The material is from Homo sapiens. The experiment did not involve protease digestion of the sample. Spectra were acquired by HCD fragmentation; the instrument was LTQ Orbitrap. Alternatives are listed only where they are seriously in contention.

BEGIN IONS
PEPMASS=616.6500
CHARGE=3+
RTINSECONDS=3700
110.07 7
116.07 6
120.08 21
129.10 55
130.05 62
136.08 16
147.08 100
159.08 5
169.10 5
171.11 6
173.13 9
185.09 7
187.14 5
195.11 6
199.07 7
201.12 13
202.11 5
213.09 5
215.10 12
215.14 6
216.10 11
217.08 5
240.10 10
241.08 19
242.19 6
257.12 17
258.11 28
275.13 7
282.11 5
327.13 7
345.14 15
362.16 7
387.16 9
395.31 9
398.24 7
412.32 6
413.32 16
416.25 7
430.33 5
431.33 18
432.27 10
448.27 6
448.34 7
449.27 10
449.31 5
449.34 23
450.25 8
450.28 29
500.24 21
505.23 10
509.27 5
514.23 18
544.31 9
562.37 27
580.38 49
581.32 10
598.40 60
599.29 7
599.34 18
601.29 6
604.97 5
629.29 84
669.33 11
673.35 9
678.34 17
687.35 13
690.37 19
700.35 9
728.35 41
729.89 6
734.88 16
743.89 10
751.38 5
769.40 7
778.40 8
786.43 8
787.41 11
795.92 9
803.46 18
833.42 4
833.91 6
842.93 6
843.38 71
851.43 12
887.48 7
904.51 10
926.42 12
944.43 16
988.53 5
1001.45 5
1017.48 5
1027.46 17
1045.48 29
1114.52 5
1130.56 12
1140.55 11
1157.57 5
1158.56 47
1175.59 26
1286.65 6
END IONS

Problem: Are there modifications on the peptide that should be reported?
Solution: No.

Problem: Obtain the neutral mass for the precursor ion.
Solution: 1846.928 Da, found by subtracting 1.00728 from the m/z and multiplying the difference by 3.

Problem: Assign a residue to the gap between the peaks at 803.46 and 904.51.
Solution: The gap is 101.05, which matches threonine (T), residue mass 101.05.

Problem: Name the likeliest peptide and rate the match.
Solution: DRDLEVDTTLKSLSQQ (firm)

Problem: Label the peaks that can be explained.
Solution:
y1-NH3	130.05
y1	147.08
int. SL-CO	173.13
int. TL-CO	187.14
int. DT-H2O	199.07
int. SL	201.12
int. VD	215.10
int. TL	215.14
int. SQ	216.10
int. DT	217.08
int. LK	242.19
y2-H2O	257.12
y2-NH3	258.11
y2	275.13
y3-NH3	345.14
y3	362.16
b3	387.16
int. KSLS	416.25
b4	500.24
b9-H2O++	514.23
a5	601.29
b5	629.29
y6-NH3	673.35
b12-H2O++	678.34
b12++	687.35
y6	690.37
a6	700.35
b6	728.35
b13-H2O++	734.88
b13++	743.89
b14-H2O++	778.40
y7-NH3	786.43
y7	803.46
b15-NH3++	842.93
b7	843.38
b15++	851.43
y8-NH3	887.48
y8	904.51
b8-H2O	926.42
b8	944.43
y9-NH3	988.53
a9	1017.48
b9-H2O	1027.46
b9	1045.48
a10	1130.56
b10-H2O	1140.55
b10	1158.56
b11	1286.65